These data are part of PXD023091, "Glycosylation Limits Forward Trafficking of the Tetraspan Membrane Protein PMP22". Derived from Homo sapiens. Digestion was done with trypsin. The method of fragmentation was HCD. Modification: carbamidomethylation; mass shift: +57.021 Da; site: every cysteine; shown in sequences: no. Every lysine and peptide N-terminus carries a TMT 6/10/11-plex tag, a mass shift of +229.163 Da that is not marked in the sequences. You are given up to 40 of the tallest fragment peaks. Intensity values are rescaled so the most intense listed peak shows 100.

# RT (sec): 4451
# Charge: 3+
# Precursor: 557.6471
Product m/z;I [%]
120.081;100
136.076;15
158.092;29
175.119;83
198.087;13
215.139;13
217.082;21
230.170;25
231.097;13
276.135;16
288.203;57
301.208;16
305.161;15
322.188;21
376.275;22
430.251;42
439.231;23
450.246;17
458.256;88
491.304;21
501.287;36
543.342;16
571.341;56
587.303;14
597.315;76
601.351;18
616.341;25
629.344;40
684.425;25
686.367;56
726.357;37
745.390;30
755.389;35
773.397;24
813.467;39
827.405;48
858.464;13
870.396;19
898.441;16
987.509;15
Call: NNLLEIEVNDLR
How sure: 99%
Runners-up: -
Modified residues: only the fixed ones
Calculated monoisotopic mass: 1669.9202 Da
Share of listed intensity explained: 39%
Bond coverage: 8 of 11
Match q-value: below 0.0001
Neutral mass: 1669.919 Da
Order not fixed by the main ion series: N1-N2, V8-D10
What each peak is: 175.119 [y1], 288.203 [y2], 616.341 [y5], 745.390 [y6], 858.464 [y7], 987.509 [y8], 458.256 [b2], 571.341 [b3], 684.425 [b4], 813.467 [b5], 158.092 [y1-NH3], 543.342 [a3], 230.170 [whole tag]